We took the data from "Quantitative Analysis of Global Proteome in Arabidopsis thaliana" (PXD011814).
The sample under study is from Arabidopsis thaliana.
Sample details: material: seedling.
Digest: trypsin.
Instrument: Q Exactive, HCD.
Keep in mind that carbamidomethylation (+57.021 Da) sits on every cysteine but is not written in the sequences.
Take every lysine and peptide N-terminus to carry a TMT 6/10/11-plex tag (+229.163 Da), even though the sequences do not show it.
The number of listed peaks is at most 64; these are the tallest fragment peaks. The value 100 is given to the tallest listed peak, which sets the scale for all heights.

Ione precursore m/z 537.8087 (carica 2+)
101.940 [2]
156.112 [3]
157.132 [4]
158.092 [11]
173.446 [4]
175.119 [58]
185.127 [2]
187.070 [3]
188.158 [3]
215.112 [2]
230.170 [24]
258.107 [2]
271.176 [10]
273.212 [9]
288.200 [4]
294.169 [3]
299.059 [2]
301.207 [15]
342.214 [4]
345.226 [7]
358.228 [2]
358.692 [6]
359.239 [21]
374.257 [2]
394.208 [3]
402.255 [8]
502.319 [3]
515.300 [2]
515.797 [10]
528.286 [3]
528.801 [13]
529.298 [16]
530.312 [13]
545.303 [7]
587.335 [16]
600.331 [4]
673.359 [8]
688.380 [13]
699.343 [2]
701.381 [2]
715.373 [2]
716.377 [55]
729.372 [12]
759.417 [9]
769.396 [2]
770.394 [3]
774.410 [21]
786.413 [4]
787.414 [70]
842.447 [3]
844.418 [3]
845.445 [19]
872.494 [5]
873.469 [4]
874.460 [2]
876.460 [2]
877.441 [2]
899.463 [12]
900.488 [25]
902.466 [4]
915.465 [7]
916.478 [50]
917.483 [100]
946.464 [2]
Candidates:
1. ATQGEAIR, 99%
Bond coverage: 7 of 7
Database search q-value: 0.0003
Protein match: Delta(24)-sterol reductase (DIM, Q39085)
Position in protein: 376-383
Taxon: Arabidopsis thaliana
Order not fixed by the main ion series: none
Fragment matches: [(157.132, "internal AI-CO"), (158.092, "y1-NH3"), (175.119, "y1"), (185.127, "internal AI"), (187.070, "internal GE"), (230.170, "intact tag"), (258.107, "internal GEA"), (271.176, "y2-NH3"), (273.212, "a1"), (288.200, "y2"), (301.207, "b1"), (342.214, "y3-NH3"), (359.239, "y3"), (374.257, "a2"), (402.255, "b2"), (502.319, "a3"), (528.801, "prec-H2O(2+)"), (529.298, "prec-NH3(2+)"), (530.312, "b3"), (545.303, "y5"), (587.335, "b4"), (673.359, "y6"), (688.380, "a5"), (716.377, "b5"), (759.417, "a6"), (769.396, "b6-H2O"), (770.394, "b6-NH3"), (774.410, "y7"), (787.414, "b6"), (900.488, "b7")]